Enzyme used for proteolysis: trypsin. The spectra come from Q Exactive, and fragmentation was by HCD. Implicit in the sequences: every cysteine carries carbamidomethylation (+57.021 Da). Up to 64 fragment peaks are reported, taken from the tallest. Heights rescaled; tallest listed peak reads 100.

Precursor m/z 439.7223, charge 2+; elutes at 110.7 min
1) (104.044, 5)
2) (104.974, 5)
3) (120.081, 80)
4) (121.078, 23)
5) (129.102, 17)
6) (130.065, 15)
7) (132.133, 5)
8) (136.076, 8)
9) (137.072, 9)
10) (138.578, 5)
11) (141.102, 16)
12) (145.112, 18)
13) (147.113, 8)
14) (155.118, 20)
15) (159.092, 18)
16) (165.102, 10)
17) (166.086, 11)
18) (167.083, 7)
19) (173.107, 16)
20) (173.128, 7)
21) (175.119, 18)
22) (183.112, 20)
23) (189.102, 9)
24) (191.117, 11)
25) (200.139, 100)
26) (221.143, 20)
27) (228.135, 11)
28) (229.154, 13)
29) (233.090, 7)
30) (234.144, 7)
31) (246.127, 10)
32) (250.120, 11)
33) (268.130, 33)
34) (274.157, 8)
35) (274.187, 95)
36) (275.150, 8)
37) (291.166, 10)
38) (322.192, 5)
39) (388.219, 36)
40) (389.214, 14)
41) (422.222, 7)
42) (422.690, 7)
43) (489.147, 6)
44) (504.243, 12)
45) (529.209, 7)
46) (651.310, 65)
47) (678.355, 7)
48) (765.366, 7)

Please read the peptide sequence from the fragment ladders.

The precursor at m/z 439.7223 with charge 2+ has a neutral mass of 877.430 Da.

y series | from C-terminus | start H2O + H+ (19.018):
y1 175.119: +156.101 = R
y2 274.187: +99.068 = V
y3 389.214: +115.027 = D
y4 504.243: +115.029 = D
y5 651.310: +147.067 = F
Remainder from the last y ion to MH+: 227.13 = a gap (could be A + R, or L/I + N, or Q + V, in either order)

What the steps support is <227.13>FDDVR; they leave the rest open.

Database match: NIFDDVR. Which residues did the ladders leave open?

The gap of 227.13 is NI, calculated 227.127.
Its calculated mass is 877.429 Da, and the precursor gives 877.430.

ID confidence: high
Labelled peaks:
200.139,a2
274.187,y2
120.081,imm. F
651.310,y5
175.119,y1
389.214,y3
504.243,y4
228.135,b2